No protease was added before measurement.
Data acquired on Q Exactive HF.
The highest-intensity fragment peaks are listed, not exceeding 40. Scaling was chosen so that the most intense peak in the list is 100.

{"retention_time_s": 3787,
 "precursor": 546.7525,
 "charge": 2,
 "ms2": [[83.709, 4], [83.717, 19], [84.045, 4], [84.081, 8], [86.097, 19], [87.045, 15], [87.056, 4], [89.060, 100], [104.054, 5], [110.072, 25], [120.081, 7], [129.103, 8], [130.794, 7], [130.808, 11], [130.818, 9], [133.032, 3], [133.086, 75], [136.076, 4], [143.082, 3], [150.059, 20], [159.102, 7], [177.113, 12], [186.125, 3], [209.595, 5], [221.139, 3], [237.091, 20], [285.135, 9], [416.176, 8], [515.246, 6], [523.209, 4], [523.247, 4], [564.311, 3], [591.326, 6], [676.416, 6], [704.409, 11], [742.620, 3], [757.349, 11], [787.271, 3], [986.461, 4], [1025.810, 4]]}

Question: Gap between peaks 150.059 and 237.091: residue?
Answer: The gap is 87.032, which matches serine (S), residue mass 87.032.

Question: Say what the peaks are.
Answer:
150.059  y_1
237.091  y_2
285.135  b_2
416.176  b_3
515.246  b_4
757.349  b_6
84.045  Q-NH3 immonium
87.056  N immonium
104.054  M immonium
110.072  H immonium
120.081  F immonium

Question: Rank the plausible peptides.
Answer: FHMVQNVSM
Posterior probability: 0.99
Competing matches: none close